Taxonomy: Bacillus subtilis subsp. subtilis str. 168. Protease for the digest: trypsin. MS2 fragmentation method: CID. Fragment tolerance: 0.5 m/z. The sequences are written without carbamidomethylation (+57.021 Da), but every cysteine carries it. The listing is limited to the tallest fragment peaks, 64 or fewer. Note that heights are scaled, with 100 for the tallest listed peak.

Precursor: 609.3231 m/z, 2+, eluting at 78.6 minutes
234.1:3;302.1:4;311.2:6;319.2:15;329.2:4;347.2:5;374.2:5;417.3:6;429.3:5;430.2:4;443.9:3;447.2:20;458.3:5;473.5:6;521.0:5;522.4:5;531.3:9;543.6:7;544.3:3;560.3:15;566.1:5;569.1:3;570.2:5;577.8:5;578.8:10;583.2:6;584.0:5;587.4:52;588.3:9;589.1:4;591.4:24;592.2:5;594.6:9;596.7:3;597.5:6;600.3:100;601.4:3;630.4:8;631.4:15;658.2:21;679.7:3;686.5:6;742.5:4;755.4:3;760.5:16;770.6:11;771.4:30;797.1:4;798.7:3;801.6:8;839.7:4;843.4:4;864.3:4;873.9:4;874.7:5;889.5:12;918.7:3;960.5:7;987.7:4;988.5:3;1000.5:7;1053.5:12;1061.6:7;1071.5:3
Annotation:
319.2  y(3)
447.2  y(4)
560.3  y(5)
631.4  y(6)
760.5  y(7)
889.5  y(8)
960.5  y(9)
1061.6  y(10)
531.3  y(10)++
329.2  b(3)
458.3  b(4)
587.4  b(5)
658.2  b(6)
771.4  b(7)
1000.5  b(9)
1071.5  b(10)
429.3  y(4)-H2O
742.5  y(7)-H2O
311.2  b(3)-H2O
1053.5  b(10)-H2O
600.3  p-H2O++
588.3  b(5) 13C
Leading candidate: (+43.01)-LTAEEAIQTAK
Match probability: 90%
Mods: carbamylation on the N-terminus
Chemical formula: C51H88N14O20
Error: +1.4 ppm
Source protein: Inosose isomerase (iolI, P42419)
Location: 255-265
Taxon: Bacillus subtilis
Order not shown by the fragments: none